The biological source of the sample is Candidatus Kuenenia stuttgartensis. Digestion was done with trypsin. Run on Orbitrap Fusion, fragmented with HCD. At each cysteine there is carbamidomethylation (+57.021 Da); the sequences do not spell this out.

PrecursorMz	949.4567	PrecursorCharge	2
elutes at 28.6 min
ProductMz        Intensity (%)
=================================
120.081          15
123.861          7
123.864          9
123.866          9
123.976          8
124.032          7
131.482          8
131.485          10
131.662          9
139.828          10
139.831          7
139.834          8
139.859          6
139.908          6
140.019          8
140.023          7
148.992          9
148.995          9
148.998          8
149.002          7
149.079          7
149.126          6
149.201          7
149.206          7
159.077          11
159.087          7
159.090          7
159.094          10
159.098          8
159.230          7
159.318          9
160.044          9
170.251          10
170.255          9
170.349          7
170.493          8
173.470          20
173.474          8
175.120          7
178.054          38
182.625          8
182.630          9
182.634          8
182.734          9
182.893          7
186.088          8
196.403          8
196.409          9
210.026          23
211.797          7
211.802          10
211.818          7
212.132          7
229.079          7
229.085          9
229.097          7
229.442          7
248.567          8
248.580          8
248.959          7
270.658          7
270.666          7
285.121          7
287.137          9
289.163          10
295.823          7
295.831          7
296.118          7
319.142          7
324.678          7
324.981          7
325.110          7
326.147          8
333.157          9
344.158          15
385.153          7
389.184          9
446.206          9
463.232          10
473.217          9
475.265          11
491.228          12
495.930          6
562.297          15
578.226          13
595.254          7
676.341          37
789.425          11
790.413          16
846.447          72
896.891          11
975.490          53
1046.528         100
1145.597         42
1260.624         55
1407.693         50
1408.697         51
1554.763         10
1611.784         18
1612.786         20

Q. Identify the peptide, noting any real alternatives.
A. SAQGFFDVAEGINSSVNR (99%)

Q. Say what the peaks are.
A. 175.120: y1 +R; 289.163: y2 +N; 475.265: y4 +SV; 562.297: y5 +S; 676.341: y6 +N; 789.425: y7 +I; 846.447: y8 +G; 975.490: y9 +E; 1046.528: y10 +A; 1145.597: y11 +V; 1260.624: y12 +D; 1407.693: y13 +F; 1554.763: y14 +F; 1611.784: y15 +G; 159.077: b2 +SA; 287.137: b3 +Q; 344.158: b4 +G; 491.228: b5 +F; 326.147: b4-H2O; 473.217: b5-H2O; 463.232: a5; 186.088: internal QG; 333.157: internal QGF; 120.081: immonium F; 1408.697: y13 13C; 1612.786: y15 13C